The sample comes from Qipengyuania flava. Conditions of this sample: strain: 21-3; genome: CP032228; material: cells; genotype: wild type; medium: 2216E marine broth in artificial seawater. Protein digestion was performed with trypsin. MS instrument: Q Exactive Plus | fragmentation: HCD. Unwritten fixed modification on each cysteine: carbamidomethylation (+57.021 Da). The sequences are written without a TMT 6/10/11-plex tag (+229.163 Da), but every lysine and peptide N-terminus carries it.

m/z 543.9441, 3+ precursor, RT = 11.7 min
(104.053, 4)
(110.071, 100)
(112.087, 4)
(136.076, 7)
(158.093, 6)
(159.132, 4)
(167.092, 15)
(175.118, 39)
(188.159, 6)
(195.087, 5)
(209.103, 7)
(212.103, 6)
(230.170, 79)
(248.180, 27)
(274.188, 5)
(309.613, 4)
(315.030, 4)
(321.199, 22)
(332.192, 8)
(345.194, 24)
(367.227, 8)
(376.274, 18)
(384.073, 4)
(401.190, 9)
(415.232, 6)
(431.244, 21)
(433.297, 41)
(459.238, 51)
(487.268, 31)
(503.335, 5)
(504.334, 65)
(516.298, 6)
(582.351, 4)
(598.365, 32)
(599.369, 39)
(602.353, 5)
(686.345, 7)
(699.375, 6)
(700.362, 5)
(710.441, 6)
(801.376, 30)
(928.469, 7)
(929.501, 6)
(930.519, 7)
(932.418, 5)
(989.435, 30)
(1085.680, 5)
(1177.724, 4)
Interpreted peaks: 376.274 (y1+), 433.297 (y2+), 504.334 (y3+), 321.199 (y4++), 415.232 (y6++), 367.227 (b1+), 686.345 (b4+), 801.376 (b5+), 401.190 (b5++), 932.418 (b6+), 989.435 (b7+), 167.092 (internal-GH-CO), 195.087 (internal-GH), 209.103 (internal-HA), 104.053 (M immonium), 110.071 (H immonium), 230.170 (cleaved tag)
Best candidate: HGFDDMGHAGK
Confidence in the match: firm
Formula: C65[13C]8H110N18[15N]2O20S
Calculated monoisotopic mass: 1628.8135 Da
Share of listed intensity explained: 54%
Source protein: Glutamate dehydrogenase (D0Y83_03835, A0A5P6N955)
Organism: Qipengyuania flava
Observed mass: 1628.810 Da
Order not fixed by the main ion series: G2-D4